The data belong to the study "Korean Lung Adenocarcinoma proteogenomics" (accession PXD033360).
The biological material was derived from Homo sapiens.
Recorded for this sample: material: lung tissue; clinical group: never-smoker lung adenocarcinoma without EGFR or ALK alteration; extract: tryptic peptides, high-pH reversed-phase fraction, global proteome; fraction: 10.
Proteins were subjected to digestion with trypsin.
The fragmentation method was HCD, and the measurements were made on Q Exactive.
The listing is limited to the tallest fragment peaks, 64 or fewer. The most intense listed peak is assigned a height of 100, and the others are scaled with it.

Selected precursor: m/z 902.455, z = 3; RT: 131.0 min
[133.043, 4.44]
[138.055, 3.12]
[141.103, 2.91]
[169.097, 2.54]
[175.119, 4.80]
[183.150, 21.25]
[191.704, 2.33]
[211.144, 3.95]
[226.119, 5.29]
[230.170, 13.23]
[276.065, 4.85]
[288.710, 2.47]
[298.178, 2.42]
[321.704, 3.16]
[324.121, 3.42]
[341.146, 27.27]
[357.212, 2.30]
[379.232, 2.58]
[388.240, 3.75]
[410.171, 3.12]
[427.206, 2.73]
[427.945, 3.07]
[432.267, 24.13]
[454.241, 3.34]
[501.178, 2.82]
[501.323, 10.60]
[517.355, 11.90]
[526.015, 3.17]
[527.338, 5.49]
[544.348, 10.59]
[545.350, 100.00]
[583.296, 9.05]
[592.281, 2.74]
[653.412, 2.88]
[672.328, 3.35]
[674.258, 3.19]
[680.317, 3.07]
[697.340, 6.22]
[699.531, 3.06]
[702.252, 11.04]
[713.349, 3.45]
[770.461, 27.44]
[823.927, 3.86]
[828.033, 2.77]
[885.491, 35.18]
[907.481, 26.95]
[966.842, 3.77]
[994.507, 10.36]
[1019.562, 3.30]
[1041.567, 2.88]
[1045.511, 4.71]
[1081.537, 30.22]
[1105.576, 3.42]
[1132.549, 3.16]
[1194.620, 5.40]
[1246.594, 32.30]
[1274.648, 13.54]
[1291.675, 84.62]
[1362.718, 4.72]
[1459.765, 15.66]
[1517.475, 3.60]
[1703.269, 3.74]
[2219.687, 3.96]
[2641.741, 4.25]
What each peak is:
- 175.119: y1
- 427.206: y3
- 583.296: y5
- 697.340: y6
- 907.481: y8
- 454.241: y8++
- 994.507: y9
- 1081.537: y10
- 1194.620: y11
- 1291.675: y12
- 1362.718: y13
- 1459.765: y14
- 432.267: b2
- 545.350: b3
- 770.461: b5
- 885.491: b6
- 1045.511: b7
- 1132.549: b8
- 1246.594: b9
- 680.317: y6-NH3
- 1274.648: y12-NH3
- 527.338: b3-H2O
- 517.355: a3
- 141.103: internal PA-CO
- 169.097: internal PA
- 183.150: internal LP-CO
- 211.144: internal LP
- 226.119: internal PQ
- 276.065: internal DC[Carbamidomethyl]
- 298.178: internal PLS
- 341.146: internal PQD
- 379.232: internal PAPL
- 501.178: internal PQDC[Carbamidomethyl]
- 702.252: internal PQDC[Carbamidomethyl]SN
- 133.043: imm C(cam)
- 230.170: intact tag
Leading candidate: [TMT6plex]-TTLPQDC[Carbamidomethyl]SNPAPLSSPLNGVHDR
Est. probability: 99%
Share of listed intensity explained: 84% | Cleavages seen: 17 of 22 | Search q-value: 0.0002 | Source protein: Beta-galactosidase (GLB1, P16278) | Protein's organism: Homo sapiens | Residues the ladder does not order: T1-T2, P4-Q5, P16-L17, G19-V20, H21-D22